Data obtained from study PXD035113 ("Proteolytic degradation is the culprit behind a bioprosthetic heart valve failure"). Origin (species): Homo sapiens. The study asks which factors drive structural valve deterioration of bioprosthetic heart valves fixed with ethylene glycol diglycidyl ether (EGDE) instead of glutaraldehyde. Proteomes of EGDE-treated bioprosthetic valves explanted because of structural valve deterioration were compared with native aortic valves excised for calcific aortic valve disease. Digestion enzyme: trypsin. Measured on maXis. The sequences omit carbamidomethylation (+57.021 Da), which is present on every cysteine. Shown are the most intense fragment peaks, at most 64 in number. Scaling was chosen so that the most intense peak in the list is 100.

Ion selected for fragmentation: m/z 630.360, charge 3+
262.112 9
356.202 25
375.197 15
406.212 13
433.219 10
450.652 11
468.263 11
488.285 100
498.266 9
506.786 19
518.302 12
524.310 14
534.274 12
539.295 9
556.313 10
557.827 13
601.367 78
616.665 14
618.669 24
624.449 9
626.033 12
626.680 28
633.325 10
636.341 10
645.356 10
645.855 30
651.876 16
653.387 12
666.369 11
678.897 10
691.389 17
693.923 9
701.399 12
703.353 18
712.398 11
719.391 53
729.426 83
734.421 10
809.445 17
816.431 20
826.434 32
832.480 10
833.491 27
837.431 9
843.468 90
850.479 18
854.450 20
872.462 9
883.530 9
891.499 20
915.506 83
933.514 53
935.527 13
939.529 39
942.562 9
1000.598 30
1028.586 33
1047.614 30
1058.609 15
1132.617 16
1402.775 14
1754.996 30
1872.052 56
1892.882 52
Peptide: LAQEYSKLRAQNQVLK [60%]
Observed mass: 1888.058 Da
Peak identities: 356.202 -> internal RAQ, 601.367 -> y5, 636.341 -> b11-NH3^2, 712.398 -> y6-NH3, 729.426 -> y6, 915.506 -> b8-H2O, 933.514 -> b8, 939.529 -> y8-NH3